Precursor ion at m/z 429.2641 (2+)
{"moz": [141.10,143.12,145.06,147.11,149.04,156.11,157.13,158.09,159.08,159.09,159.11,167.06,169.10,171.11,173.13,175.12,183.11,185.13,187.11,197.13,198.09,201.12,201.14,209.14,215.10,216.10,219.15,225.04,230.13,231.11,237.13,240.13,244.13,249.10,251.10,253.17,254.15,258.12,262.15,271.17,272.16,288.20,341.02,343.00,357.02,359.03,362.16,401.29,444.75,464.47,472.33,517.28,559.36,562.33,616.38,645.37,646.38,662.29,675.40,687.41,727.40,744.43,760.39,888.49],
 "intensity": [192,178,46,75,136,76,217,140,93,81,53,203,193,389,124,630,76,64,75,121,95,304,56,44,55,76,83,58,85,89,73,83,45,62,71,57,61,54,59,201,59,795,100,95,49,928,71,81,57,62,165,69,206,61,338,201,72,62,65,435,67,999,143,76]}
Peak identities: a(2) (143.12), internal-GS (145.06), internal-AL-CO (157.13), y(1)-NH3 (158.09), internal-SA (159.08), b(2) (171.11), y(1) (175.12), internal-AL (185.13), internal-AGS-H2O (198.09), internal-AGS (216.10), internal-SAL-H2O (254.15), y(2)-NH3 (271.17), internal-SAL (272.16), y(2) (288.20), y(3) (401.29), y(4) (472.33), y(5) (559.36), y(6) (616.38), y(7) (687.41), y(8)-NH3 (727.40), y(8) (744.43)
Peptide matches:
1. LGAGSALLR: very strong, 99%
Theoretical neutral mass: 856.5131 Da | Mass error: +0.7 ppm | Explained intensity: 53% | Backbone bonds with an ion: 8 of 8 | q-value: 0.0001 | Protein: Puromycin N-acetyltransferase (MMYC01_203510, A0A175W829) | Protein positions: 170-178 | Taxon: Madurella mycetomatis | Neutral mass: 856.514 Da

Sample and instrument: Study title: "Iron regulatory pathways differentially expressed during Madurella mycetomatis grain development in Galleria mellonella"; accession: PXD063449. Species: Madurella mycetomatis. Experimental condition: strain: MM55; material: mycelia; treatment: iron limitation; time: 7 days; medium: iron-deplete yeast nitrogen base with glucose and glutamine, pH 6.5; extract: SDS lysate, FASP tryptic digest. Digestion: trypsin. The mass spectrometer used was Q Exactive, with HCD as the fragmentation method.